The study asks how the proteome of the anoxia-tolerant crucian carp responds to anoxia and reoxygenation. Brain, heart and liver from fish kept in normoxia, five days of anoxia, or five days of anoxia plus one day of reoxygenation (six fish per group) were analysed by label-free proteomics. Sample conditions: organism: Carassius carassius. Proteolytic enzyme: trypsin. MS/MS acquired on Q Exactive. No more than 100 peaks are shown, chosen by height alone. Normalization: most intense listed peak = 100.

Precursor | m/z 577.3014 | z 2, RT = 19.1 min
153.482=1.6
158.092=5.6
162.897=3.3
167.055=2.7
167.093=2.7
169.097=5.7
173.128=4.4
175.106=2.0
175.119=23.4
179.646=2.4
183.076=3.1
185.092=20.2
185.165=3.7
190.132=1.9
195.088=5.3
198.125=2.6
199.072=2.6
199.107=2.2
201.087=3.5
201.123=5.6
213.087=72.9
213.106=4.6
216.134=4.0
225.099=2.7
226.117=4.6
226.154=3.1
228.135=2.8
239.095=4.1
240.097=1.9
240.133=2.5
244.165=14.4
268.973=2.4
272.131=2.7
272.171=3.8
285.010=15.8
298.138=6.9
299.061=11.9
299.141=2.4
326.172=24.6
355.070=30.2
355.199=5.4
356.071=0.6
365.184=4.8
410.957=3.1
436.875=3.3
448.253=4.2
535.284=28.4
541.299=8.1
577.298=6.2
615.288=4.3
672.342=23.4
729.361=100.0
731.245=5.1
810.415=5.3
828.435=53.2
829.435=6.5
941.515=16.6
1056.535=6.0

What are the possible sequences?
PDIVGHSSSVR [99%]

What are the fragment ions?
y(1) (175.119); y(4) (448.253); y(5) (535.284); y(6) (672.342); y(7) (729.361); y(7)^2 (365.184); y(8) (828.435); y(9) (941.515); y(10) (1056.535); b(2) (213.087); b(3) (326.172); y(1)-NH3 (158.092); y(8)-H2O (810.415); a(2) (185.092); prec^2 (577.298); GH-CO internal (167.093); GH internal (195.088); HS internal (225.099); y(8) 13C (829.435)

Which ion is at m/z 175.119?
The identity of the m/z 175.119 peak is y(1): the last residue (R), charge 1+.

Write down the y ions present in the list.
y1, y4, y5, y6, y7, y8, y9 and y10.

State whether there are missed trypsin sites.
Zero.

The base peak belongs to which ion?
The peak at m/z 729.361 is assigned to y(7), which represents the last 7 residues (GHSSSVR), charge 1+.